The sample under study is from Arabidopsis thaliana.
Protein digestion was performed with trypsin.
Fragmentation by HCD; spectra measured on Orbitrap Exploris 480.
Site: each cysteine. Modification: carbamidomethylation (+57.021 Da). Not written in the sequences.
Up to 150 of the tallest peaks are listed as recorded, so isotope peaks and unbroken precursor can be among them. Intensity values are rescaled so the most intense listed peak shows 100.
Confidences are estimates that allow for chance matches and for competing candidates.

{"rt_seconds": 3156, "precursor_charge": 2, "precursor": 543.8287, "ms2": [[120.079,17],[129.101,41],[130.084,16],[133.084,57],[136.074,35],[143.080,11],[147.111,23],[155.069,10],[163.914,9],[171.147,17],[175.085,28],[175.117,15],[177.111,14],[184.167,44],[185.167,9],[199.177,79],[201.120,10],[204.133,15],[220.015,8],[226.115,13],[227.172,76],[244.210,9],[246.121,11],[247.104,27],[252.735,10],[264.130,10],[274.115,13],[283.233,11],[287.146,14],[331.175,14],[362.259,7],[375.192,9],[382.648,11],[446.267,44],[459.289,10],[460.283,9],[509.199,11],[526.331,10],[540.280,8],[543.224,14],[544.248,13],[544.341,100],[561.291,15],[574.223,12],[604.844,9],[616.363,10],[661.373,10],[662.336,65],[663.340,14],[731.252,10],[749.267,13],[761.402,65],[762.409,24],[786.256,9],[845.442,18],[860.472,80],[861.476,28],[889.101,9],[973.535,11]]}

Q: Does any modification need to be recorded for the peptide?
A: No.

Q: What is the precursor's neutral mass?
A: 1085.643 Da; that is (m/z − 1.00728) times 2.

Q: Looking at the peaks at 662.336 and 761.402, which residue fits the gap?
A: The observed gap, 99.066, agrees with the residue mass of valine (V), 99.068.

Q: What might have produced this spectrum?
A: LLVVTDGTLR
Certainty: 99%
Close rivals: n/a

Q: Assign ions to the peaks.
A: [(175.117, "y1"), (199.177, "a2"), (227.172, "b2"), (446.267, "y4"), (561.291, "y5"), (662.336, "y6"), (663.340, "y6 13C"), (761.402, "y7"), (762.409, "y7 13C"), (860.472, "y8"), (861.476, "y8 13C")]

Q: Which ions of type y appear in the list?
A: y1, y4, y5, y6, y7 and y8.